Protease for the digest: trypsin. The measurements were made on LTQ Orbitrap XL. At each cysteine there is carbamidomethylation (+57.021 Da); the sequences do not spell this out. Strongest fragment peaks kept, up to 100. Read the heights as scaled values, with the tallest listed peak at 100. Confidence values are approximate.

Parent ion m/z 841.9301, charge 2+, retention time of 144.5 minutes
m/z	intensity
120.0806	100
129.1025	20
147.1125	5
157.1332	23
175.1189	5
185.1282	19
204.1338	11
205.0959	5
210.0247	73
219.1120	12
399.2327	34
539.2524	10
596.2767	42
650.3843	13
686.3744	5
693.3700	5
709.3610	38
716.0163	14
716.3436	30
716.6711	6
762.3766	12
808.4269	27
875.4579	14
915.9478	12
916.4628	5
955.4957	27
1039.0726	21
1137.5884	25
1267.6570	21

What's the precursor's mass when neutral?
(m/z − 1.00728) × 2 = 1681.846 Da.

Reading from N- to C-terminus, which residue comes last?
R, that is, arginine.

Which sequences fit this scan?
AISSGPNTFVLGGSYGR
Conf.: very high, 99%

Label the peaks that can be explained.
mz,ion
175.1189,y1+ +R
539.2524,y5+
596.2767,y6+ +G
709.3610,y7+ +L
808.4269,y8+ +V
955.4957,y9+ +F
185.1282,b2+ +AI
157.1332,a2+
120.0806,F immonium